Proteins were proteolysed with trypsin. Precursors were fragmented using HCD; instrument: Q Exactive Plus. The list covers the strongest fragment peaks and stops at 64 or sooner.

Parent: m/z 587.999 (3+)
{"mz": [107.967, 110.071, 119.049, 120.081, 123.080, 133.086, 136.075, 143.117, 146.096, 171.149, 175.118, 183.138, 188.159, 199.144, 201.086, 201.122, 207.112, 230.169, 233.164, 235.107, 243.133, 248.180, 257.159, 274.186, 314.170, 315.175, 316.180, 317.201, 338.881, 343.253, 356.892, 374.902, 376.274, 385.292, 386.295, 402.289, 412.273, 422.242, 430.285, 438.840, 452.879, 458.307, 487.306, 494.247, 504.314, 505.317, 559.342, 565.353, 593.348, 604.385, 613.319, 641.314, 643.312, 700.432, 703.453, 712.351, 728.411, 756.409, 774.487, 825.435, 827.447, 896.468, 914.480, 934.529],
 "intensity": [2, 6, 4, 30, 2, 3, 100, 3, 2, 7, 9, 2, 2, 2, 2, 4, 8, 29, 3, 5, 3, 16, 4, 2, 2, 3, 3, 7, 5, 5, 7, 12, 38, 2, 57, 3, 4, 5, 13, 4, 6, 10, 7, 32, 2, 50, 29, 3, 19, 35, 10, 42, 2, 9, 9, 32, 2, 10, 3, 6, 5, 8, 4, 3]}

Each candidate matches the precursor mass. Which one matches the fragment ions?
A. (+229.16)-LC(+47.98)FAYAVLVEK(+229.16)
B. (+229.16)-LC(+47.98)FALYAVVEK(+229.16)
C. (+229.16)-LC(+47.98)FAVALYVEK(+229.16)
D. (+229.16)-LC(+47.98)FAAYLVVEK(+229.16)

B, sequence (+229.16)-LC(+47.98)FALYAVVEK(+229.16). Matched b and y ions by option: 7 for A, 10 for B, 7 for C and 8 for D.

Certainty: highly likely
Fragment matches: 136.075: imm(Y), 505.317: y2+, 641.314: b3+, 376.274: y1+, 604.385: y3+, 712.351: b4+, 494.247: b2+, 120.081: imm(F), 230.169: tag ion, 613.319: a3+, 703.453: y4+, 207.112: internal-YA-CO, 487.306: y2-H2O+, 171.149: internal-VV-CO, 825.435: b5+, 343.253: b1+, 235.107: internal-YA, 774.487: y5+, 199.144: internal-VV